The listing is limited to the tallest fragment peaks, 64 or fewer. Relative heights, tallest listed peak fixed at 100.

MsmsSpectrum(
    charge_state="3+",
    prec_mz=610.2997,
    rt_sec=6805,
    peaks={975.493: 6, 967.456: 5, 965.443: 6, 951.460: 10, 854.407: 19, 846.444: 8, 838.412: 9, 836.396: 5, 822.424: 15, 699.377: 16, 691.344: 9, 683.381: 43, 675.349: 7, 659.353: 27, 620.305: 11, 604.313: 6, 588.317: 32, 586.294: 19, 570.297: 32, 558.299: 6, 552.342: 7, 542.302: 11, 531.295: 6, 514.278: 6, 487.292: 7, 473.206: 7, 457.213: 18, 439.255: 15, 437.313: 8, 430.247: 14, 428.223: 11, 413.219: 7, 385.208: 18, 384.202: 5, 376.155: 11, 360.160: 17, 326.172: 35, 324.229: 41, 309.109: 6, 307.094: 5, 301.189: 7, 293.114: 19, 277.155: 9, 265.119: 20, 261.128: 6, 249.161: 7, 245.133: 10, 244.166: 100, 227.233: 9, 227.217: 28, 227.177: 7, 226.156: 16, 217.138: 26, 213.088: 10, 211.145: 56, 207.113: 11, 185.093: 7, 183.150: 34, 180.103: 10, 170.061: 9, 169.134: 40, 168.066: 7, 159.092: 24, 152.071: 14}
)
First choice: not identified

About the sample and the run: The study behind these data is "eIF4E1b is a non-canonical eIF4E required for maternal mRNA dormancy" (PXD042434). The sample material stems from Danio rerio. Digestion: trypsin. Fragmentation = HCD.